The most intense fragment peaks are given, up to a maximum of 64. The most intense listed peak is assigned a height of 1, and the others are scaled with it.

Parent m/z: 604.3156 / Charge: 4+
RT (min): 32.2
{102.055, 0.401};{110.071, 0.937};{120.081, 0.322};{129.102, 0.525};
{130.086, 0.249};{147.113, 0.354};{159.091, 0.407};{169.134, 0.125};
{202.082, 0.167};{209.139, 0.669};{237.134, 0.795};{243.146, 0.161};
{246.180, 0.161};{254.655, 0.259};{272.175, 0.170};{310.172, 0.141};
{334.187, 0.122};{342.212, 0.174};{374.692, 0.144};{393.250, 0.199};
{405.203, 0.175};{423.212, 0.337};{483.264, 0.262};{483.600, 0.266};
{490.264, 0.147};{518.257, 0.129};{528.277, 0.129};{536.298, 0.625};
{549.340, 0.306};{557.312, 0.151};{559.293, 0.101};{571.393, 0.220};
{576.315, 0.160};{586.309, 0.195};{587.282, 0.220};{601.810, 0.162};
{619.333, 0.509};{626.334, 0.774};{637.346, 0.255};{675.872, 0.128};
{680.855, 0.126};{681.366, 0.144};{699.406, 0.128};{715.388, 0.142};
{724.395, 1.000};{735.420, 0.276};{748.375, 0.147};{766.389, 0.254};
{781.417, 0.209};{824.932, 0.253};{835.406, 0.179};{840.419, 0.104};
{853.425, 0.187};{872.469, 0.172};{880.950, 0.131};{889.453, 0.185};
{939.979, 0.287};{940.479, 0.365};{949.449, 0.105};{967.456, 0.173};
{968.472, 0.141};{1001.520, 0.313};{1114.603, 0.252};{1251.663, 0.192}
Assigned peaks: 147.113 (y1), 246.180 (y2), 393.250 (y3), 549.340 (y5), 735.420 (y6), 872.469 (y7), 1001.520 (y8), 1114.603 (y9), 1251.663 (y10), 626.334 (y10^2), 675.872 (y11^2), 724.395 (y12^2), 483.264 (y12^3), 781.417 (y13^2), 824.932 (y14^2), 889.453 (y15^2), 939.979 (y16^2), 237.134 (b2), 423.212 (b3), 536.298 (b4), 637.346 (b5), 766.389 (b6), 853.425 (b7), 967.456 (b8), 840.419 (b14^2), 129.102 (y1-H2O), 130.086 (y1-NH3), 715.388 (y12-H2O^2), 880.950 (y15-NH3^2), 405.203 (b3-H2O), 619.333 (b5-H2O), 310.172 (b5-H2O^2), 748.375 (b6-H2O), 374.692 (b6-H2O^2), 835.406 (b7-H2O), 949.449 (b8-H2O), 209.139 (a2), 202.082 (internal SN), 334.187 (internal PVH), 576.315 (internal PVHIE), 102.055 (E immonium), 110.071 (H immonium), 120.081 (F immonium), 159.091 (W immonium), 483.600 (y12^3 isotope), 940.479 (y16^2 isotope)
Rank 1: HVWLTESNPVHIEHWGVFVK
How sure: 0.99
Competing matches: -
Modifications: none
Elemental formula: C115H164N30O28
Monoisotopic mass: 2413.2331 Da
Intensity explained: 83%
Cleavages seen: 17 of 19
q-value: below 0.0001
Protein: Glycoside hydrolase family 2 sugar binding (Amuc_0290, B2UMS6)
Neutral mass: 2413.233 Da
Stretches of unproven order: H1-V2, G16-V17

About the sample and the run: The specimen is from Akkermansia muciniphila ATCC BAA-835. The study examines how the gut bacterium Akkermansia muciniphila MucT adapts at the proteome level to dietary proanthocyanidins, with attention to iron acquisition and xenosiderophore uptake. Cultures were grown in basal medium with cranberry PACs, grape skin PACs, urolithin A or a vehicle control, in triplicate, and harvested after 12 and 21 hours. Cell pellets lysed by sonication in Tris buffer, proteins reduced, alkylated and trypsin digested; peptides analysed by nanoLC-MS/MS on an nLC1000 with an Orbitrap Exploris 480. Conditions of this sample: strain: MucT (ATCC BAA-835); material: cells; medium: basal medium; treatment: vehicle control; time: 21 h. The proteins underwent trypsin digestion. MS2 spectra: HCD, acquired on Orbitrap Exploris 480.